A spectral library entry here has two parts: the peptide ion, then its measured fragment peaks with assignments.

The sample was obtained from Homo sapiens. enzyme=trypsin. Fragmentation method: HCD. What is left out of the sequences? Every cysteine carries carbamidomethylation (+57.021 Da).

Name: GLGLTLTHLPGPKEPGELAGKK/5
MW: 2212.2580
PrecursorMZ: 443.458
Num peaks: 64
110.0717 75 imm. H
120.0811 24
127.0864 23 internal-PG-CO
129.1025 223 y1-H2O
130.0866 41 y1-NH3
143.1181 999 a2
147.1129 43 y1
155.0818 35 internal-PG
171.1130 185 b2
186.1242 80 internal-GK
187.1442 178 internal-LT-CO
215.1393 65 internal-LT
223.1555 32 internal-HL-CO
226.1554 61 internal-PK
228.1342 39 b3
239.1147 78 internal-TH
251.1507 43 internal-HL
254.1505 32 internal-GLT-H2O
258.6794 30 y5^2
272.1609 41 internal-GLT
284.1237 36 internal-EPG
288.2040 36
332.2309 68 y3
352.1978 101 internal-LTH
359.0291 141
380.2291 27 internal-PGPK
400.2373 89 y8^2
403.2668 201 y4
429.0907 25
436.5831 31 y13^3
453.2448 49 internal-TLTH
491.2611 77
509.2718 31 internal-PGPKE
516.3535 58 y5
519.9623 44 y15^3
537.8045 28
543.8079 27
548.3171 24
553.6476 62 y16^3
566.3320 76
577.3365 34 y11^2
591.3407 37 y17^3
605.3420 62
619.0191 69
619.6805 49
625.0241 195 y18^3
645.3718 37 y13-H2O^2
653.3608 25
654.3690 281 y13^2
661.4025 58
679.3619 45
686.3491 29
702.4119 52 y7
710.9091 43 y14^2
719.4246 26 y21^3
736.4337 33
764.4095 53
779.4407 40 y15^2
792.3853 48
799.4669 180 y8
829.9680 81 y16^2
905.4752 26
928.5182 32 y9
1307.7238 55 y13
Reliability: 0.99

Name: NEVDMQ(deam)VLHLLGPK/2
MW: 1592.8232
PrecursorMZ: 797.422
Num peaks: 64
110.0717 93 imm. H
120.0808 174
129.1022 221 y1-H2O
136.0756 242
143.1177 70 internal-LG-CO
147.1128 106 y1
159.0915 62
171.1129 35 internal-LG
173.1286 75
175.1189 175
197.1284 64
199.0712 119
201.1230 91 internal-EV-CO
213.1597 56 internal-VL
216.0977 390 a2
217.1333 37
226.0822 217 b2-H2O
229.1177 58 internal-EV
244.0926 999 b2
244.1641 123 y2
272.1720 37
288.2024 70
301.1865 345 y3
326.1347 88 b3-NH3
341.2174 134
343.1609 412 b3
375.2343 133
381.1776 36
406.1914 35
414.2708 173 y4
441.1632 63 b4-NH3
444.2177 61
458.1863 216 b4
475.1859 70 internal-EVDM
498.2495 385
527.3544 210 y5
568.8255 35 y10^2
569.3275 56
626.3417 107 y11^2
664.4145 446 y6
675.8732 254 y12^2
687.3391 35
718.2714 72 b6
745.3901 87
777.4991 398 y7
779.9051 61
780.3982 85
788.3918 71
788.9075 120 p-NH3^2
817.3416 74 b7
876.5668 366 y8
893.4882 44
898.4367 88
930.4351 62
951.4946 69
995.4861 74
1005.6152 321 y9
1025.5179 70
1136.6550 302 y10
1233.6390 102
1251.6740 743 y11
1253.6625 121
1293.6462 76 b11
1350.7434 348 y12
Reliability: 0.99